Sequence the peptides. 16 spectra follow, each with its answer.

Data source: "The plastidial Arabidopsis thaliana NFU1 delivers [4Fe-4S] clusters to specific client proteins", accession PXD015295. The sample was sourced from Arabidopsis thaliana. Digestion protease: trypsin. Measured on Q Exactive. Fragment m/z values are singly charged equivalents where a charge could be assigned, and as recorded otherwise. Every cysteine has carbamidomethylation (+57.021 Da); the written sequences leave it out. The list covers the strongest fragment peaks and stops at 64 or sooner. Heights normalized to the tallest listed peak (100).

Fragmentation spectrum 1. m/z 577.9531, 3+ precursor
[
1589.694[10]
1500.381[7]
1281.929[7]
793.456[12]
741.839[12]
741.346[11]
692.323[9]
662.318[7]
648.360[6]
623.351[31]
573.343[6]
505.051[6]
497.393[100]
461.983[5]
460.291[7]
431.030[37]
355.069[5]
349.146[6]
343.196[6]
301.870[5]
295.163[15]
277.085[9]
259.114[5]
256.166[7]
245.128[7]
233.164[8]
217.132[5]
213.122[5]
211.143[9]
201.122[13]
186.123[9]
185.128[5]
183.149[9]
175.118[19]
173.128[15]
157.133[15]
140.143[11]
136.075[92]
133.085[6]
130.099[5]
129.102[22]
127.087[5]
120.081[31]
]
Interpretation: EM[+15.9949]PFIASM[+15.9949]GIYVVSR - highly likely, 90%
Elemental formula: C77H122N18O23S2 | Share of listed intensity explained: 32% | Order not shown by the fragments: E1-M2, P3-M8, G9-I10, V12-S14
Identified fragments: {"120.081": "F immonium", "136.075": "Y immonium", "175.118": "y1", "277.085": "b2", "460.291": "y4", "623.351": "y5", "793.456": "y7"}

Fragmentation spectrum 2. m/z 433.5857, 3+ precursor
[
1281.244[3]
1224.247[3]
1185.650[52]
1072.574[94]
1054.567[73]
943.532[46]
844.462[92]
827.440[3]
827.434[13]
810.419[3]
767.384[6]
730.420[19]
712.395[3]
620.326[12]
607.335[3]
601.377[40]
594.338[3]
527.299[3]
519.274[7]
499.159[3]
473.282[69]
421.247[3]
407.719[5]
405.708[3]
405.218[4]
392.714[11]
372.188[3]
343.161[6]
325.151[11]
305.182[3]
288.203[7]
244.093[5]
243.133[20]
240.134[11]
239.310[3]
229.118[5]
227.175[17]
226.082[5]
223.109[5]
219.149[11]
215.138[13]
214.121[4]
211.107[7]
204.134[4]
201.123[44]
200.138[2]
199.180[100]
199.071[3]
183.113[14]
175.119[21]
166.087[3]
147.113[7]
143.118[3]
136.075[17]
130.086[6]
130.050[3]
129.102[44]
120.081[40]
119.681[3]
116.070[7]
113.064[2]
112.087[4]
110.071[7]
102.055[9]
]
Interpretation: LIEVNEKGQLR - almost certain, 99%
Elemental formula: C56H99N17O18 | Share of listed intensity explained: 73% | Order not shown by the fragments: G8-Q9
Identified fragments: {"102.055": "E immonium", "112.087": "R-NH3 immonium", "175.119": "y1", "199.180": "a2", "201.123": "EV-CO internal", "211.107": "EV-H2O internal", "215.138": "IE-CO internal", "226.082": "NE-H2O internal", "227.175": "b2", "229.118": "EV internal", "243.133": "IE internal", "244.093": "NE internal", "288.203": "y2", "325.151": "EVN-H2O internal", "343.161": "EVN internal", "372.188": "NEK internal", "473.282": "y4", "601.377": "y5", "730.420": "y6", "827.434": "y7-NH3", "844.462": "y7", "943.532": "y8", "1054.567": "y9-H2O", "1072.574": "y9", "1185.650": "y10"}

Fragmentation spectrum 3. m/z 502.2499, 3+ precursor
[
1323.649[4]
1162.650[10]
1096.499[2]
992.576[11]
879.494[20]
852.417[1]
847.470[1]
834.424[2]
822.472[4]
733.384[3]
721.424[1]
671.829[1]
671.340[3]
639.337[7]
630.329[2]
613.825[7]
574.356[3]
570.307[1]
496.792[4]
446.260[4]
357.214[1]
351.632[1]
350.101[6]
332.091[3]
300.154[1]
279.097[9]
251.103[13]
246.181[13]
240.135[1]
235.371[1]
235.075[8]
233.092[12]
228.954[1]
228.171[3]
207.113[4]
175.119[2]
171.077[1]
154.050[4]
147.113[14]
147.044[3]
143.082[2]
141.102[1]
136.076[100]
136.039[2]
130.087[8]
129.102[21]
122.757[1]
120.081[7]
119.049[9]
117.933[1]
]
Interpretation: YDSM[+15.9949]LGTFKAEVK - almost certain, 99%
Elemental formula: C67H105N15O22S | Share of listed intensity explained: 83% | Order not shown by the fragments: A10-E11
Identified fragments: {"120.081": "F immonium", "129.102": "y1-H2O", "130.087": "y1-NH3", "136.076": "Y immonium", "147.113": "y1", "228.171": "y2-H2O", "235.075": "SM[+15.9949] internal", "246.181": "y2", "251.103": "a2", "279.097": "b2", "300.154": "AEV internal", "332.091": "DSM[+15.9949]-H2O internal", "350.101": "DSM[+15.9949] internal", "357.214": "y3-H2O", "446.260": "y4", "496.792": "y9++", "570.307": "y10++", "574.356": "y5", "613.825": "y11++", "639.337": "y12-CH4SO++", "671.340": "y12++", "721.424": "y6", "822.472": "y7", "879.494": "y8", "992.576": "y9", "1162.650": "y11-CH4SO", "1323.649": "y12-H2O"}

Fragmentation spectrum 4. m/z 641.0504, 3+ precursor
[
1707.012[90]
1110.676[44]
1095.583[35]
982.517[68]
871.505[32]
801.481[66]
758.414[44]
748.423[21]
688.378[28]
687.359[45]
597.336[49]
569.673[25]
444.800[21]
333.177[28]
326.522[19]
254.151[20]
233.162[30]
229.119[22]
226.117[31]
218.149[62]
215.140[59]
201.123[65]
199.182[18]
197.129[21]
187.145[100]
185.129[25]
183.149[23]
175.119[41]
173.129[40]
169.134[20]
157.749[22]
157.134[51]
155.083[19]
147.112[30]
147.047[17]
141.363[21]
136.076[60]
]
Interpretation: ITPAKDGKPVLIELIDAK - highly likely, 90%
Elemental formula: C88H153N21O26 | Share of listed intensity explained: 49% | Order not shown by the fragments: I1-T2, P3-K8, P9-L11, E13-I15
Identified fragments: {"147.112": "y1", "187.145": "a2", "197.129": "b2-H2O", "201.123": "y2-NH3", "215.140": "b2", "218.149": "y2", "229.119": "ID internal", "333.177": "y3", "569.673": "y16+++", "597.336": "PAKDGK internal", "688.378": "y6", "801.481": "y7", "1110.676": "y10", "1707.012": "y16"}

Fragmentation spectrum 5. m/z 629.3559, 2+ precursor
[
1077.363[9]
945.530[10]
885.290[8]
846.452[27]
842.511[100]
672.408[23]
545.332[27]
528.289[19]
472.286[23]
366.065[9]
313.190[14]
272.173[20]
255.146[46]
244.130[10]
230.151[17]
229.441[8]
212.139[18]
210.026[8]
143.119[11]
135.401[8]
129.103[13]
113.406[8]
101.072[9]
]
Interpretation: LAQVVSDPSLTK - highly likely, 90%
Elemental formula: C55H96N14O19 | Share of listed intensity explained: 31% | Order not shown by the fragments: L1-Q3, V5-D7, P8-K12
Identified fragments: {"101.072": "Q immonium", "129.103": "y1-H2O", "230.151": "y2-H2O", "313.190": "b3", "528.289": "y10-H2O++", "545.332": "y5", "846.452": "y8", "945.530": "y9"}

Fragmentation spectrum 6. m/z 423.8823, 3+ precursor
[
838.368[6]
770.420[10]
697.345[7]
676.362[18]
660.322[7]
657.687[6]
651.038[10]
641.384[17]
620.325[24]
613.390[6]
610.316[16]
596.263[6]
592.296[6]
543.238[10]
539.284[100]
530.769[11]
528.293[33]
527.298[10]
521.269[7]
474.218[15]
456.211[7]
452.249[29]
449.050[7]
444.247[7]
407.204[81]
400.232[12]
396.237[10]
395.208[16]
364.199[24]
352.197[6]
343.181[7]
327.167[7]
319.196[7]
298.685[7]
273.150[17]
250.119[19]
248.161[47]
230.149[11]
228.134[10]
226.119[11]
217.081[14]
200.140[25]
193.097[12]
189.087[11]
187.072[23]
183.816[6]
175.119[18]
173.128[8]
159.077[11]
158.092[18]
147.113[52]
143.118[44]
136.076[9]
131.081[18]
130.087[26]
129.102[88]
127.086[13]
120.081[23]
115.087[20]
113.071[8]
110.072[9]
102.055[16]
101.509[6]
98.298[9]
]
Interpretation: TDKEVSASGFTK - almost certain, 99%
Elemental formula: C54H88N14O21 | Share of listed intensity explained: 42% | Order not shown by the fragments: T1-D2, K3-E4, G9-F10
Identified fragments: {"102.055": "E immonium", "120.081": "F immonium", "129.102": "y1-H2O", "130.087": "y1-NH3", "147.113": "y1", "189.087": "a2", "217.081": "b2", "230.149": "y2-H2O", "248.161": "y2", "327.167": "b3-H2O", "444.247": "KEVS internal", "452.249": "y4", "456.211": "b4-H2O", "474.218": "b4", "521.269": "y5-H2O", "539.284": "y5", "610.316": "y6", "660.322": "b6", "697.345": "y7"}

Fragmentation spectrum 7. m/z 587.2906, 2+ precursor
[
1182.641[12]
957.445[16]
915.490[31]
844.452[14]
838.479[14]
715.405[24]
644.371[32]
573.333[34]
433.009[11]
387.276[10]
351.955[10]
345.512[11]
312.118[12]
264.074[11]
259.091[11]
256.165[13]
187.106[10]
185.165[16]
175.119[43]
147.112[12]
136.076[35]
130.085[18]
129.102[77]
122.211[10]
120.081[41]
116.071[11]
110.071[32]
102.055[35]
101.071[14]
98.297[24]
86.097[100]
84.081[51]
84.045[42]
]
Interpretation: EEAEAAGEVLR - almost certain, 99%
Elemental formula: C48H80N14O20 | Share of listed intensity explained: 46% | Order not shown by the fragments: G7-E8, V9-L10
Identified fragments: {"84.045": "E-H2O immonium", "86.097": "L/I immonium", "102.055": "a1", "175.119": "y1", "259.091": "b2", "312.118": "b3-H2O", "387.276": "y3", "573.333": "y5", "644.371": "y6", "715.405": "y7", "844.452": "y8", "915.490": "y9"}

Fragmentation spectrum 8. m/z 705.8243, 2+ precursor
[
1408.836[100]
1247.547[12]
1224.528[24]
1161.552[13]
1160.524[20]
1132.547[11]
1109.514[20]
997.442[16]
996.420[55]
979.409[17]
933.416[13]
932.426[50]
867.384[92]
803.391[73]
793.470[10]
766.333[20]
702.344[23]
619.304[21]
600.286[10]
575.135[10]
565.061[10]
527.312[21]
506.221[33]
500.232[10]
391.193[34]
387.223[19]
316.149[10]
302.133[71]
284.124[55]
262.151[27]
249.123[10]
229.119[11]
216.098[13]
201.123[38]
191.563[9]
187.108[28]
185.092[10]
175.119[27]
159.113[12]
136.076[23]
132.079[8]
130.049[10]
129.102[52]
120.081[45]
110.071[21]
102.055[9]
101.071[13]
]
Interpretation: VSDLETM[+15.9949]LDESR - almost certain, 99%
Elemental formula: C56H95N15O25S | Share of listed intensity explained: 61% | Order not shown by the fragments: V1-S2
Identified fragments: {"102.055": "E immonium", "159.113": "a2", "175.119": "y1", "187.108": "b2", "201.123": "DL-CO internal", "229.119": "DL internal", "262.151": "y2", "284.124": "b3-H2O", "302.133": "b3", "316.149": "SDL internal", "391.193": "y3", "506.221": "y4", "619.304": "y5", "702.344": "y6-CH4SO", "766.333": "y6", "803.391": "y7-CH4SO", "867.384": "y7", "932.426": "y8-CH4SO", "979.409": "y8-NH3", "996.420": "y8", "1109.514": "y9", "1224.528": "y10"}

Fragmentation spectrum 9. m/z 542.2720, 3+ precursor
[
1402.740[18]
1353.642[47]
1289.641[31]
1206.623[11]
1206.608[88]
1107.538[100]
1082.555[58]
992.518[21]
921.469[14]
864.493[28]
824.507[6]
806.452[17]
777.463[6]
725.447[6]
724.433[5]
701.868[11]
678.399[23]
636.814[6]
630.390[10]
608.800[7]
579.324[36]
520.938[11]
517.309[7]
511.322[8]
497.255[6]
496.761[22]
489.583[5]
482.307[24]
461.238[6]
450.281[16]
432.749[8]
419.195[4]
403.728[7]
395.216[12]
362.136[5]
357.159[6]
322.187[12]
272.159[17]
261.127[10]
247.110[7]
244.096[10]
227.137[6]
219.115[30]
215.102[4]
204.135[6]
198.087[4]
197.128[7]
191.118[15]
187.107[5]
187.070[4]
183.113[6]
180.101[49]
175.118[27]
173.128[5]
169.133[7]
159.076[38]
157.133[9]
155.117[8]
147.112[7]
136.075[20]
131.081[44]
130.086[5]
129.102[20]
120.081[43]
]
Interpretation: SALM[+15.9949]VDADQVEKFR - almost certain, 99%
Elemental formula: C69H113N19O24S | Share of listed intensity explained: 61% | Order not shown by the fragments: S1-A2, Q9-V10
Identified fragments: {"120.081": "F immonium", "131.081": "a2", "159.076": "b2", "175.118": "y1", "187.070": "DA internal", "187.107": "VD-CO internal", "215.102": "VD internal", "219.115": "M[+15.9949]V-CO internal", "247.110": "M[+15.9949]V internal", "261.127": "LM[+15.9949] internal", "272.159": "b3", "322.187": "y2", "362.136": "M[+15.9949]VD internal", "395.216": "y6-NH3++", "403.728": "y6++", "419.195": "b4", "450.281": "y3", "461.238": "y7++", "489.583": "y12+++", "496.761": "y8++", "520.938": "parent-CH4SO+++", "579.324": "y4", "806.452": "y6", "921.469": "y7", "992.518": "y8", "1107.538": "y9", "1206.608": "y10", "1289.641": "y11-CH4SO", "1353.642": "y11"}

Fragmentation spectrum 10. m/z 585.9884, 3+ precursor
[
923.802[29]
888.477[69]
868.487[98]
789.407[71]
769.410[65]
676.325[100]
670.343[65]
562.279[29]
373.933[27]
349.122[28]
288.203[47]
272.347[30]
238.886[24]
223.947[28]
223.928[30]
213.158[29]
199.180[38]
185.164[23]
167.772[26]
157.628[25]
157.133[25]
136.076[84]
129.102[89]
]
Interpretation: KDSPLEVVVLNDSGGVK - highly likely, 90%
Elemental formula: C76H130N20O27 | Share of listed intensity explained: 59% | Order not shown by the fragments: K1-E6, D12-K17
Identified fragments: {"129.102": "y1-H2O", "185.164": "VL-CO internal", "213.158": "VL internal", "562.279": "y6", "670.343": "b6", "676.325": "y7", "769.410": "b7", "789.407": "y8", "868.487": "b8", "888.477": "y9"}

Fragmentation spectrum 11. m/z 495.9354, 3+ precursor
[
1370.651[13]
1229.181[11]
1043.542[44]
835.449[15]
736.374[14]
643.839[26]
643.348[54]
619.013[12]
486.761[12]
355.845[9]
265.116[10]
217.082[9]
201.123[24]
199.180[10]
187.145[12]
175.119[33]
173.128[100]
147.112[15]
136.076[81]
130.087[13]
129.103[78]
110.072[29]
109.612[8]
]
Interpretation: SLIEAHVEKTGSSK - highly likely, 90%
Elemental formula: C63H108N18O23 | Share of listed intensity explained: 63% | Order not shown by the fragments: S1-L2, I3-E4, E8-S13
Identified fragments: {"110.072": "H immonium", "129.103": "y1-H2O", "130.087": "y1-NH3", "147.112": "y1", "173.128": "a2", "201.123": "b2", "486.761": "y9++", "643.348": "y12++", "736.374": "y7", "835.449": "y8", "1043.542": "y10"}

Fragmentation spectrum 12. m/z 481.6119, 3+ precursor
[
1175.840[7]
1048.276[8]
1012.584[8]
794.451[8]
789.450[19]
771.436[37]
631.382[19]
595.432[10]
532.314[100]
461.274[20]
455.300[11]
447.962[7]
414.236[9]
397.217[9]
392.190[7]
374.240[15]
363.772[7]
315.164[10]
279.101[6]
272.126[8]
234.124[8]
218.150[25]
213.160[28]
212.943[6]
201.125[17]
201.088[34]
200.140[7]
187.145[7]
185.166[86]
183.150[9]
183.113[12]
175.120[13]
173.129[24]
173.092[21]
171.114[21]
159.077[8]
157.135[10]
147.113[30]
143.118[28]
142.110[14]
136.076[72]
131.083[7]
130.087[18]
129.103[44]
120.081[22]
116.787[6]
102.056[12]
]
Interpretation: LVAEAGIGTVASGVAK - almost certain, 99%
Elemental formula: C63H111N17O21 | Share of listed intensity explained: 68% | Order not shown by the fragments: L1-V2, A3-I7, G8-T9, G13-V14
Identified fragments: {"102.056": "E immonium", "129.103": "y1-H2O", "130.087": "y1-NH3", "131.083": "GT-CO internal", "143.118": "VA-CO internal", "147.113": "y1", "159.077": "GT internal", "171.114": "VA internal", "173.092": "AE-CO internal", "185.166": "a2", "200.140": "y2-H2O", "201.088": "AE internal", "201.125": "y2-NH3", "213.160": "b2", "218.150": "y2", "272.126": "AEA internal", "374.240": "y4", "461.274": "y5", "532.314": "y6", "631.382": "y7", "771.436": "y9-H2O", "789.450": "y9", "794.451": "b9-H2O", "1012.584": "y12-H2O"}

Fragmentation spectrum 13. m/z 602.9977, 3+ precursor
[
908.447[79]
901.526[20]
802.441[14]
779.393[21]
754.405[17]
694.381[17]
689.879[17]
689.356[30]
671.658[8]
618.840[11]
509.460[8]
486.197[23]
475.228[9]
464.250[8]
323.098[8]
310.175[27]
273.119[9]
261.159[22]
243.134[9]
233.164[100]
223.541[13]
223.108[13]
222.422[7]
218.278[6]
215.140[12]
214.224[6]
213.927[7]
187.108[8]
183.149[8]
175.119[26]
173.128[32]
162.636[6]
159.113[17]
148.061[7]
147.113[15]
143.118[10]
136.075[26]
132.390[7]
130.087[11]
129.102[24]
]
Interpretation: VSIEAASTFGWGKIVGGK - highly likely, 90%
Elemental formula: C83H131N21O24 | Share of listed intensity explained: 22% | Order not shown by the fragments: V1-S2, S7-F9, G10-V15
Identified fragments: {"129.102": "y1-H2O", "130.087": "y1-NH3", "147.113": "y1", "159.113": "a2", "187.108": "b2", "261.159": "y3", "618.840": "y12++", "689.879": "y14++", "754.405": "y15++", "901.526": "y9"}

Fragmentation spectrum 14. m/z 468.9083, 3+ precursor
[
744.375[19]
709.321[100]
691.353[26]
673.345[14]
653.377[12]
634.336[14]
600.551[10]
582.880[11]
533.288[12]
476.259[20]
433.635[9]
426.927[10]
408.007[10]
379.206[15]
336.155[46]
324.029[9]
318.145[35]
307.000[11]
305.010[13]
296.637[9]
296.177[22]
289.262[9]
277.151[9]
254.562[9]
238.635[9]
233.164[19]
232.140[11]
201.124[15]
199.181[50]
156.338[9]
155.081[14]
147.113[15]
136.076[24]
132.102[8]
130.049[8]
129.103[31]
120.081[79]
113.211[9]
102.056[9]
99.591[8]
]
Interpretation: VDIESVAGTGPFGR - highly likely, 90%
Elemental formula: C61H97N17O21 | Share of listed intensity explained: 30% | Order not shown by the fragments: V1-A7, G13-R14
Identified fragments: {"102.056": "E immonium", "120.081": "F immonium", "232.140": "y2", "238.635": "y4++", "379.206": "y3", "476.259": "y4", "533.288": "y5", "634.336": "y6", "673.345": "y7-H2O", "691.353": "y7", "744.375": "y8-H2O"}

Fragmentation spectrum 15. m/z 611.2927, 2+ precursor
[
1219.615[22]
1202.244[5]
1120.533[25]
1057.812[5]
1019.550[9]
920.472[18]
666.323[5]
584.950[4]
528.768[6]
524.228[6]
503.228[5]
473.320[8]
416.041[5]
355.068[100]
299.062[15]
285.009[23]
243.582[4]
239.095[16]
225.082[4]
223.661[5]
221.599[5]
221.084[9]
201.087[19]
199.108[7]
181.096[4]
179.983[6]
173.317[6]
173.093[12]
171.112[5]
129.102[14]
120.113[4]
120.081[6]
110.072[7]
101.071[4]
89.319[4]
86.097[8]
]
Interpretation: TPEDLDTM[+15.9949]KR - highly likely, 90%
Elemental formula: C49H84N14O20S | Share of listed intensity explained: 16% | Order not shown by the fragments: E3-L5, D6-K9
Identified fragments: {"86.097": "L/I immonium", "171.112": "a2", "181.096": "b2-H2O", "199.108": "b2", "503.228": "y8-H2O++", "524.228": "b9++", "666.323": "y5", "1120.533": "y9"}

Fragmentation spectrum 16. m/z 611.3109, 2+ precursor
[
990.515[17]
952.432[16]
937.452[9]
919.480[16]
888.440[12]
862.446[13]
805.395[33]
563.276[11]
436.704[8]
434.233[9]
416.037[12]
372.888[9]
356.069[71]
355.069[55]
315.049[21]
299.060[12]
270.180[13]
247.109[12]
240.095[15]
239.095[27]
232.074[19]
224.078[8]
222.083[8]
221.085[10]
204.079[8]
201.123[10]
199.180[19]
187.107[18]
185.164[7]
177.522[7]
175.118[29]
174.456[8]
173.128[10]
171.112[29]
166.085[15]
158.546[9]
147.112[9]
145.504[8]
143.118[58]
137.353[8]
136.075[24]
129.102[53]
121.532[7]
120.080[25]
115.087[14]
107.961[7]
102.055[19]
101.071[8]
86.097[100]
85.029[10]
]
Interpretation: AVVM[+15.9949]EIESATR - almost certain, 99%
Elemental formula: C50H88N14O19S | Share of listed intensity explained: 34% | Order not shown by the fragments: A1-V2, E5-I6, S8-T10
Identified fragments: {"86.097": "L/I immonium", "102.055": "E immonium", "143.118": "a2", "171.112": "b2", "175.118": "y1", "270.180": "b3", "434.233": "y4", "563.276": "y5", "805.395": "y7", "888.440": "y8-CH4SO", "952.432": "y8"}